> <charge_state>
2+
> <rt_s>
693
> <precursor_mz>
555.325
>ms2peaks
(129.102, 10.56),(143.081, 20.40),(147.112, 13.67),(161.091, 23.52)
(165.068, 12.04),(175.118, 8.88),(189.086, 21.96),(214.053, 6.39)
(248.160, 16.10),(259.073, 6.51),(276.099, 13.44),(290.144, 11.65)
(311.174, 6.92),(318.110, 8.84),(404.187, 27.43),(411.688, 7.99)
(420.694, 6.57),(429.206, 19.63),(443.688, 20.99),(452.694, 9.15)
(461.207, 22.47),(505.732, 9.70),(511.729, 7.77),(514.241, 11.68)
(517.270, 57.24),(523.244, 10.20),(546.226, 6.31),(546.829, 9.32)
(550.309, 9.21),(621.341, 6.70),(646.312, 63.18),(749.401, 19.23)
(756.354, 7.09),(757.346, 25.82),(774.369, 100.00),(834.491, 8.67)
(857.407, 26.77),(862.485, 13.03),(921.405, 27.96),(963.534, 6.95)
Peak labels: 147.112 [y1], 248.160 [y2], 550.309 [b5], 621.341 [b6], 311.174 [b6++], 749.401 [b7], 862.485 [b8], 963.534 [b9], 129.102 [y1-H2O], 834.491 [a8]
Interpretation: RAPPQAQLTK (confidence 90%)
Molecular formula: C48H84N16O14; Intensity explained: 15%; Bond coverage: 5 of 9; Protein: Cullin-1 (cul-1, Q17389); Residues the ladder does not order: R1-Q5

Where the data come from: The sample derives from Caenorhabditis elegans. Conditions of this sample: material: embryos; treatment: heat stress (26 °C); extract: GFP-Trap immunoprecipitation. The proteins had been digested by trypsin. The fragmentation method was HCD, and the measurements were made on Orbitrap Exploris 480.